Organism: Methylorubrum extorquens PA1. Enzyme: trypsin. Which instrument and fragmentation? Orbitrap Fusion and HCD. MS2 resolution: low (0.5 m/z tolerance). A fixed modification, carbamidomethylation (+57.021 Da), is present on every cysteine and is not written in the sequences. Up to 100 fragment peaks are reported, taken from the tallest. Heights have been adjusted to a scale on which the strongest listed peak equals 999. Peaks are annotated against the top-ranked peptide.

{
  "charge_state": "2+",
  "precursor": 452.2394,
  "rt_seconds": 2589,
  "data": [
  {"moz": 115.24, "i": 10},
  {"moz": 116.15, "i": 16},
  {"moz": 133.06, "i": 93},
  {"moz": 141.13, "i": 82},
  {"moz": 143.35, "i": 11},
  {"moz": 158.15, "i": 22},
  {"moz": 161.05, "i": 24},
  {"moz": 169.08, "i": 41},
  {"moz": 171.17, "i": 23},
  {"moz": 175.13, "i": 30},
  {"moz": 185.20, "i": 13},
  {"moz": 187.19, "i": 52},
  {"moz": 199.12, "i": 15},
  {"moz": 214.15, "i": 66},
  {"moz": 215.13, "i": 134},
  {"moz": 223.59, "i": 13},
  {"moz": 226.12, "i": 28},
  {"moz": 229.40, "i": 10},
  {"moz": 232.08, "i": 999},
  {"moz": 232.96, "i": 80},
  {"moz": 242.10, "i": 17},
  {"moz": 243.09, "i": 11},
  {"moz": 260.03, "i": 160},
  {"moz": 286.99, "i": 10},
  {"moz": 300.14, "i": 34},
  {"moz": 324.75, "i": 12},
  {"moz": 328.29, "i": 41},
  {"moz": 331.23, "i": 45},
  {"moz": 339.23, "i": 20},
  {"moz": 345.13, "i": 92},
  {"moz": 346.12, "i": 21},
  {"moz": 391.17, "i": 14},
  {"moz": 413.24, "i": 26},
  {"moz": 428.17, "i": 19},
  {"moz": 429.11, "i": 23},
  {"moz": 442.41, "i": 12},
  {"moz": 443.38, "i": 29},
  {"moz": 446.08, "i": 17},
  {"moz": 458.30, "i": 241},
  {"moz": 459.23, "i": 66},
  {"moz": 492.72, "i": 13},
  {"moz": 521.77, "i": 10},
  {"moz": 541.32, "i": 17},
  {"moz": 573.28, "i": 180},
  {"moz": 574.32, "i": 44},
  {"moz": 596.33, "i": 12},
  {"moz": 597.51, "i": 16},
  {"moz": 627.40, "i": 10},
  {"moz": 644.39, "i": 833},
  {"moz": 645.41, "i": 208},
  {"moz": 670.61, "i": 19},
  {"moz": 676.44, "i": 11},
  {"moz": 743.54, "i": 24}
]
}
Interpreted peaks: 175.13: y1 +R; 345.13: y3 +IG; 458.30: y4 +I; 573.28: y5 +D; 644.39: y6 +A; 743.54: y7 +V; 260.03: b2 +CV; 331.23: b3 +A; 158.15: y1-NH3; 214.15: y2-H2O; 215.13: y2-NH3; 328.29: y3-NH3; 133.06: a1; 232.08: y2 or a2; 443.38: precursor-H2O++; 459.23: y4 iso1; 574.32: y5 iso1; 645.41: y6 iso1
ID: CVADIIGR
Conf.: 99%
Theoretical neutral mass: 902.4644 Da
Error: -0.2 ppm
Intensity explained: 81%
Bonds covered: 6 of 7
Source protein: Elongation factor G (fusA, A9W4P8)
Taxon: Methylorubrum extorquens
Residues the ladder does not order: I6-G7